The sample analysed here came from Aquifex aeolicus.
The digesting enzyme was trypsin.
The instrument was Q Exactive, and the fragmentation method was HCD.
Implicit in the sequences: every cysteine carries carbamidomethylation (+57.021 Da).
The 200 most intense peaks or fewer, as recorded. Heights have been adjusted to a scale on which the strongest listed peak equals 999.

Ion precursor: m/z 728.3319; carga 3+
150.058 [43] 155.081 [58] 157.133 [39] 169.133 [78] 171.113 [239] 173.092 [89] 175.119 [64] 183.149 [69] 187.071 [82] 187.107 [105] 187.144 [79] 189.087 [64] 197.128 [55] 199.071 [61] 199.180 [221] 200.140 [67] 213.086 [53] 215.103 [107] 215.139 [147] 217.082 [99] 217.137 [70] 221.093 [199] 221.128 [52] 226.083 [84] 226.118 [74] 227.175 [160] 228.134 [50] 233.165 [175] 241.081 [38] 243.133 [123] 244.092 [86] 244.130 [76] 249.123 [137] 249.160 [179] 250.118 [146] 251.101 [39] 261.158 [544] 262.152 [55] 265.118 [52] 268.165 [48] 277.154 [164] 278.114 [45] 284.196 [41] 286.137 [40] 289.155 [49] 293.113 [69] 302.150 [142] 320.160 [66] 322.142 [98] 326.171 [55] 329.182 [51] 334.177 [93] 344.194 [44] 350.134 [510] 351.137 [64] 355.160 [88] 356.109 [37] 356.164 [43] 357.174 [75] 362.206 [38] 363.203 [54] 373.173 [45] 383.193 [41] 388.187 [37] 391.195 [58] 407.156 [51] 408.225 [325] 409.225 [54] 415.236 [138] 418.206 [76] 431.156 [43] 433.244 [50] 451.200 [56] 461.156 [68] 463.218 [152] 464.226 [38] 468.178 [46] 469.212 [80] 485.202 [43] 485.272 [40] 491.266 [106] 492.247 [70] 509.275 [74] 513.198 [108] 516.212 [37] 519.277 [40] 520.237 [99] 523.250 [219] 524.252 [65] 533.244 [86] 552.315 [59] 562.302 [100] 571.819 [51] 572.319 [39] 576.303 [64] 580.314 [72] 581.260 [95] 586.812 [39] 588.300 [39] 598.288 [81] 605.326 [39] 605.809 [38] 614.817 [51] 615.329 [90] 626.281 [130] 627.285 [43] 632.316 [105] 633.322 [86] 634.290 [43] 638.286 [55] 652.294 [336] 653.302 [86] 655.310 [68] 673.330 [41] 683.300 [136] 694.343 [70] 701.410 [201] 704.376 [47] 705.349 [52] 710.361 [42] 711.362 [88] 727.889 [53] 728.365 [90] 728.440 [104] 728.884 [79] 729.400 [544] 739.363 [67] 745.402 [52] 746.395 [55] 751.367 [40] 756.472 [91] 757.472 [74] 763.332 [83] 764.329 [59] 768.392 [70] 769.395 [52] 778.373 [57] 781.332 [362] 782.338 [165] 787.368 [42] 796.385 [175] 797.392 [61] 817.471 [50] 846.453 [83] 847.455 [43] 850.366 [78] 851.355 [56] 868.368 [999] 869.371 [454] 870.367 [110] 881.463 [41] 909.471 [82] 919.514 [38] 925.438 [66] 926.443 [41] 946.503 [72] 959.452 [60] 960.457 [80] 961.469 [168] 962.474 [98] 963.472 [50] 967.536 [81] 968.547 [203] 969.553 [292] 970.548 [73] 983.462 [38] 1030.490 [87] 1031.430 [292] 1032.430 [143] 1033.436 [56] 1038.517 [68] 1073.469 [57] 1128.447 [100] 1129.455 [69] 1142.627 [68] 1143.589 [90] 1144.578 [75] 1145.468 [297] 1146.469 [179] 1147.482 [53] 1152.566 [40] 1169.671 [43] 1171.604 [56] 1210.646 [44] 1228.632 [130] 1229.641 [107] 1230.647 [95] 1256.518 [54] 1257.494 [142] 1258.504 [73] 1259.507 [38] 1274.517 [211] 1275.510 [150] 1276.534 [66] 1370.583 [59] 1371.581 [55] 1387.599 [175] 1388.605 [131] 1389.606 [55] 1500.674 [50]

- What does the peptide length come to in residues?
  Residue count: 18.

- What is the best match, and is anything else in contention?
  GIYGEYLLENYSEEDFNK, 99%

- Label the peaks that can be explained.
  171.113 is b2, 244.130 is y2-NH3, 261.158 is y2, 334.177 is b3, 350.134 is internal YGE, 351.137 is internal YGE isotope, 357.174 is internal LEN, 363.203 is a4, 391.195 is b4, 407.156 is internal ENY, 408.225 is y3, 409.225 is y3 isotope, 463.218 is internal IYGE, 464.226 is internal IYGE isotope, 492.247 is a5, 513.198 is internal YGEY, 516.212 is y8^2, 519.277 is internal EYLL, 520.237 is b5, 523.250 is y4, 524.252 is y4 isotope, 634.290 is y5-H2O, 652.294 is y5, 653.302 is y5 isotope, 655.310 is a6, 683.300 is b6, 763.332 is y6-H2O, 764.329 is y6-H2O isotope, 768.392 is a7, 769.395 is a7 isotope, 778.373 is b7-H2O, 781.332 is y6, 782.338 is y6 isotope, 796.385 is b7, 797.392 is b7 isotope, 850.366 is y7-H2O, 868.368 is y7, 869.371 is y7 isotope, 870.367 is y7 2nd isotope, 909.471 is b8, 1031.430 is y8, 1032.430 is y8 isotope, 1033.436 is y8 2nd isotope, 1038.517 is b9, 1128.447 is y9-NH3, 1129.455 is y9-NH3 isotope, 1145.468 is y9, 1146.469 is y9 isotope, 1147.482 is y9 2nd isotope, 1152.566 is b10, 1256.518 is y10-H2O, 1257.494 is y10-NH3, 1258.504 is y10-NH3 isotope, 1259.507 is y10-NH3 2nd isotope, 1274.517 is y10, 1275.510 is y10 isotope, 1370.583 is y11-NH3, 1371.581 is y11-NH3 isotope, 1387.599 is y11, 1388.605 is y11 isotope, 1389.606 is y11 2nd isotope, 1500.674 is y12

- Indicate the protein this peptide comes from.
  Ribonucleoside-diphosphate reductase subunit alpha (nrdA, O66503), residues 124 to 141.